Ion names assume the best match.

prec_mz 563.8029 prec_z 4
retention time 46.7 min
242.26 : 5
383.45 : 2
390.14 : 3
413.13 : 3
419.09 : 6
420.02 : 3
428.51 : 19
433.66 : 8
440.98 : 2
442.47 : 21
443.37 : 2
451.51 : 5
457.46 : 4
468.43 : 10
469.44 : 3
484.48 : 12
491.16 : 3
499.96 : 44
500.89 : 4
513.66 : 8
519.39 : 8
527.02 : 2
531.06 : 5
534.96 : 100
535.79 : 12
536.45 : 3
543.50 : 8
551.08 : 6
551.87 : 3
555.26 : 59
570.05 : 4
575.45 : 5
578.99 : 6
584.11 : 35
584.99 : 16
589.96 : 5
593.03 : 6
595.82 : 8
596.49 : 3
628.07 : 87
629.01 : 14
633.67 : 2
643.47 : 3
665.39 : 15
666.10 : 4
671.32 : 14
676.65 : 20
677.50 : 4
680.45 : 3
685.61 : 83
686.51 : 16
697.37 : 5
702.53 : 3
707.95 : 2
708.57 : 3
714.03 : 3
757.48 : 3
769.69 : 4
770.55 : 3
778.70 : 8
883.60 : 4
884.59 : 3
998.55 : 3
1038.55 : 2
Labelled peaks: 484.48 -> y8^2; 534.96 -> y9^2; 628.07 -> y11^2; 685.61 -> y12^2; 519.39 -> y13^3; 671.32 -> y17^3; 242.26 -> b2; 468.43 -> b4; 697.37 -> b6; 883.60 -> b7; 442.47 -> b7^2; 998.55 -> b8; 499.96 -> b8^2; 543.50 -> b9^2; 593.03 -> b10^2; 643.47 -> b11^2; 680.45 -> b6-NH3; 584.11 -> y10^2 or b10-H2O^2; 665.39 -> y17-H2O^3 or y17-NH3^3; 676.65 -> y12-H2O^2 or y12-NH3^2; 469.44 -> b4+i
Match: LKLLDNWDSVTSTFSKLRE
P(correct): 99%
Elemental formula: C101H162N26O32 | Monoisotopic mass: 2251.1848 Da | Precursor error: -1.0 ppm | Explained intensity: 63% | Bond coverage: 8 of 18 | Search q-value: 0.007 | From protein: Apolipoprotein A-I (APOA1, P02647) | Location: 68-86 | Observed mass: 2251.182 Da | Cleavage: one end was not made by the enzyme

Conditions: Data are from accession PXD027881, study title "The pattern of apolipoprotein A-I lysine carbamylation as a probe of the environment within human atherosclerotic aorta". The biological source of the sample is Homo sapiens. Enzyme used for proteolysis: Glu-C. Instrument: Orbitrap Fusion Lumos, CID. Fragment masses are of low resolution, good to about 0.5 m/z.